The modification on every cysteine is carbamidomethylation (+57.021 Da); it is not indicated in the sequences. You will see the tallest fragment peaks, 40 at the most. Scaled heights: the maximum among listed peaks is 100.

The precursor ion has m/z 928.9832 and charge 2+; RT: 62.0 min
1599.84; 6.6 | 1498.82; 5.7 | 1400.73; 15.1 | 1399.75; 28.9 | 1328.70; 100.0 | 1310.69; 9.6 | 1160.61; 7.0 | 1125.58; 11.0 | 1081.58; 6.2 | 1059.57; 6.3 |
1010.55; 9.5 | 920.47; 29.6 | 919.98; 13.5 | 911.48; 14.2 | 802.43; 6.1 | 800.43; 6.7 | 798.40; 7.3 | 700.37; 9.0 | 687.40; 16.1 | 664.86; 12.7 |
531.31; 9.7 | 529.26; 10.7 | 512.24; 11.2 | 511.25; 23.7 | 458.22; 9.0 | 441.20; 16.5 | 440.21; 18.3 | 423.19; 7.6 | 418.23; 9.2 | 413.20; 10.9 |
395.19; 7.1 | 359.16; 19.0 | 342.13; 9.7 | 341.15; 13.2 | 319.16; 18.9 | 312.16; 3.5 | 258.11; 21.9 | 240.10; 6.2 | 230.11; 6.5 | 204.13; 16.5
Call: QETVAPATEKDGVLVDGK (confidence 0.99)
Share of listed intensity explained: 85%; Protein: Lipoprotein (PA5359, Q9HTJ9); Organism: Pseudomonas aeruginosa; Observed mass: 1855.952 Da; Order not shown by the fragments: Q1-E2, P6-A7, E9-K10, G12-V13, G17-K18
Ions assigned: 204.13 = y2; 230.11 = a2; 240.10 = b2-18; 258.11 = b2; 319.16 = y3; 341.15 = b3-18; 342.13 = b3-17; 359.16 = b3; 418.23 = y4; 440.21 = b4-18; 441.20 = b4-17; 458.22 = b4; 511.25 = b5-18; 512.24 = b5-17; 529.26 = b5; 531.31 = y5; 664.86 = y13^2; 687.40 = y7; 700.37 = y14^2; 798.40 = b8; 800.43 = y16^2; 802.43 = y8; 919.98 = precursor-18^2; 920.47 = precursor-17^2; 1059.57 = y10; 1160.61 = y11; 1310.69 = y13-18; 1328.70 = y13; 1399.75 = y14; 1498.82 = y15; 1599.84 = y16

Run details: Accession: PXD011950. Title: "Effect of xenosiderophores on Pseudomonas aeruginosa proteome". The sample was sourced from Pseudomonas aeruginosa PAO1. enzyme=trypsin. MS instrument: Q Exactive.